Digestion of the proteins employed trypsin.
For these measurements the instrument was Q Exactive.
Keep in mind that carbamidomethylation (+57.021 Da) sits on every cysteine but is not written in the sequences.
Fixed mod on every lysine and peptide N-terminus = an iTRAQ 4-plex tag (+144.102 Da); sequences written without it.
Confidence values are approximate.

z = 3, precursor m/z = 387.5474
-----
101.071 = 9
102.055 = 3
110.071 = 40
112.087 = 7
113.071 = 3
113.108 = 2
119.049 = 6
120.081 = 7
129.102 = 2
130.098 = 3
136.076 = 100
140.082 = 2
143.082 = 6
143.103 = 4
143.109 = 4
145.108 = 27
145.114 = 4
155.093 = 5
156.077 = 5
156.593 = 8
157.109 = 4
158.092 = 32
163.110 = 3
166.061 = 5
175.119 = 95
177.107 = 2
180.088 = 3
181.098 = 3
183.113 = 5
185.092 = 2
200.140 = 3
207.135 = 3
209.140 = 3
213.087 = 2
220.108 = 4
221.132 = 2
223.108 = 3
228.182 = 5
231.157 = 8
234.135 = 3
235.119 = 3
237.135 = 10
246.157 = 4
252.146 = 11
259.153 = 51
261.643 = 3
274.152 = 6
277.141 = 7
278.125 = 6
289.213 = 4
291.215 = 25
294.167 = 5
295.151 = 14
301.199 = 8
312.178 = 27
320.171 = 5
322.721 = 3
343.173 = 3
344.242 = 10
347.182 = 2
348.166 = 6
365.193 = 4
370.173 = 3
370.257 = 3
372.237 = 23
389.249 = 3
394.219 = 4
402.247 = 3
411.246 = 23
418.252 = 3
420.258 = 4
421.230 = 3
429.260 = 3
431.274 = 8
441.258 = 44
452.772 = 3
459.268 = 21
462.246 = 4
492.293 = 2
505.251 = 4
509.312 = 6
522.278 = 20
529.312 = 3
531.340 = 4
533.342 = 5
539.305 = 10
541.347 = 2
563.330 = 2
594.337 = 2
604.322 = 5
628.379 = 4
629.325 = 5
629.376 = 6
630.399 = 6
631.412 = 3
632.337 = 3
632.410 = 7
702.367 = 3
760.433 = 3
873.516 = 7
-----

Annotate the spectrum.
y(1) +R at 175.119, y(2) +H at 312.178, y(2)²⁺ at 156.593, y(3) +V at 411.246, y(4) +Q at 539.305, y(5) +Y at 702.367, b(1) +N at 259.153, b(2) +L at 372.237, b(3) +S at 459.268, y(1)-H2O at 157.109, y(1)-NH3 at 158.092, y(2)-H2O at 294.167, y(2)-NH3 at 295.151, y(3)-NH3 at 394.219, y(4)-NH3 at 522.278, y(4)-NH3²⁺ at 261.643, y(5)-NH3²⁺ at 343.173, b(3)-H2O at 441.258, b(4)-H2O at 604.322, a(1) at 231.157, a(2) at 344.242, a(3) at 431.274, int VH-CO at 209.140, int VH at 237.135, int QVH at 365.193, imm. Q at 101.071, imm. H at 110.071, imm. R-NH3 at 112.087, imm. Y at 136.076, tag ion at 145.108

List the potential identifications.
NLSYQVHR, probability 99%

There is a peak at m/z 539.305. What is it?
Identity of m/z 539.305: y(4) - the last 4 residues (QVHR), charge 1+.

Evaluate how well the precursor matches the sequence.
Since the calculated m/z is 387.5479, the error works out to -1.4 ppm.

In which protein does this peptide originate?
Catenin delta-1 (Ctnnd1, P30999), residues 585 to 592; number of other genes with the same peptide: 2.